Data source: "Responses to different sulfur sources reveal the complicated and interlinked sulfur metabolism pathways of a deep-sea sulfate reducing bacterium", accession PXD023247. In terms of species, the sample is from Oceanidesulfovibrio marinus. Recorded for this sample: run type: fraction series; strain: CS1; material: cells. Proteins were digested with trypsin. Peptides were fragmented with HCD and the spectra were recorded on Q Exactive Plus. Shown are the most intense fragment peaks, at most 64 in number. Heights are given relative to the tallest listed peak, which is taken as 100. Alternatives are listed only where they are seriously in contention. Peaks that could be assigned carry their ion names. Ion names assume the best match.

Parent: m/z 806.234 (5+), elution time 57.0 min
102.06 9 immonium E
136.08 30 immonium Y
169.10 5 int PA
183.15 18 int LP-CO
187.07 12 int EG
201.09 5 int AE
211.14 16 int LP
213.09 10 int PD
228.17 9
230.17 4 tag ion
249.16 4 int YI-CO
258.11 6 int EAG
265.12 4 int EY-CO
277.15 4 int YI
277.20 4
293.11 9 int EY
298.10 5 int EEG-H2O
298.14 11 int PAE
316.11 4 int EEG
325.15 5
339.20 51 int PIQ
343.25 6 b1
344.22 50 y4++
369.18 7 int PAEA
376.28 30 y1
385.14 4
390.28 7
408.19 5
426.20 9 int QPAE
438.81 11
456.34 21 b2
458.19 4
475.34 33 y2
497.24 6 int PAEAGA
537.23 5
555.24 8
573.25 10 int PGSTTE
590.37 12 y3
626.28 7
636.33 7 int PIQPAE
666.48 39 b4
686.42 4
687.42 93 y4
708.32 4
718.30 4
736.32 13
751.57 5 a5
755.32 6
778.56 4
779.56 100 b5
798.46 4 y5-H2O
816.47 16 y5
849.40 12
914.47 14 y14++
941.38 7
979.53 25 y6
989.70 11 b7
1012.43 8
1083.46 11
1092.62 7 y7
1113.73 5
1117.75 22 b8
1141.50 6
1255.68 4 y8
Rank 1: (+229.16)-ILPILPIQPAEAGAEEGEAAPGSTTEYIYEPDVK(+229.16) (confidence 90%)
Modifications: a TMT 6/10/11-plex tag on the N-terminus and a TMT 6/10/11-plex tag on K34 | Elemental formula: C177[13C]8H290N38[15N]2O59 | Explained intensity: 83% | Neutral mass: 4026.134 Da | Order not fixed by the main ion series: P3-I4, P6-I7, P9-A20, P21-E26